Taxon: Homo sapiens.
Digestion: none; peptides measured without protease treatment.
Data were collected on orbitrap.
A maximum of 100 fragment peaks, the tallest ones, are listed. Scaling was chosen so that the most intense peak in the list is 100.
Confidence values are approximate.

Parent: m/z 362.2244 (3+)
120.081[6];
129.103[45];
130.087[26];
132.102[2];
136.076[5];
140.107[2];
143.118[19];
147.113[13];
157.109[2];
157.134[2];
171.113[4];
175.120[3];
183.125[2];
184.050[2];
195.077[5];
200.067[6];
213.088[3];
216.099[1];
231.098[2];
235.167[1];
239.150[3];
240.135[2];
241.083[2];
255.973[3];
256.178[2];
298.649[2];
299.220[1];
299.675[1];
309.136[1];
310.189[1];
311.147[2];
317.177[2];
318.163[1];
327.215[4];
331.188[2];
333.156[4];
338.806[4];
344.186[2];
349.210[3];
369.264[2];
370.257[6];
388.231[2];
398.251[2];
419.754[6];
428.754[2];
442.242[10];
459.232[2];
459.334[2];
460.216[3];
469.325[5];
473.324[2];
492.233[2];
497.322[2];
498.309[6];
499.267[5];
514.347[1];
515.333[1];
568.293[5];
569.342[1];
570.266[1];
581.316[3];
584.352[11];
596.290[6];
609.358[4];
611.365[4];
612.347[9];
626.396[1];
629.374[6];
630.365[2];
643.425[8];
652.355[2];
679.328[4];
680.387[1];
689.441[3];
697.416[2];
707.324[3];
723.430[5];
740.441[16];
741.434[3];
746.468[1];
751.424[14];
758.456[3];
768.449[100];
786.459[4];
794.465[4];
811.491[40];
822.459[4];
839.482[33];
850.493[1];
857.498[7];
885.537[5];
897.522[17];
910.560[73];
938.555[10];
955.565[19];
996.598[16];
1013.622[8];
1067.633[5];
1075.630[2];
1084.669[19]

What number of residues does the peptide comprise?
10 residues in total.

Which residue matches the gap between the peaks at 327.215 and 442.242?
The distance between the peaks is 115.027, which fits the residue mass of aspartate (D), 115.027.

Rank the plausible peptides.
AVRDGLRAVK
Certainty: 0.99

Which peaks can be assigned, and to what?
y1-H2O 129.103 | y1-NH3 130.087 | a2 143.118 | y1 147.113 | b2 171.113 | int. VR 256.178 | a3 299.220 | b3-NH3 310.189 | b3 327.215 | int. GLRA 398.251 | b4 442.242 | y4 473.324 | y9-H2O^2 498.309 | b5 499.267 | a6 584.352 | b6 612.347 | y6-NH3 626.396 | y6 643.425 | y7-H2O 740.441 | y7-NH3 741.434 | b7-NH3 751.424 | y7 758.456 | b7 768.449 | a8 811.491 | b8-NH3 822.459 | b8 839.482 | y8-NH3 897.522 | a9 910.560 | b9 938.555 | y9-NH3 996.598 | y9 1013.622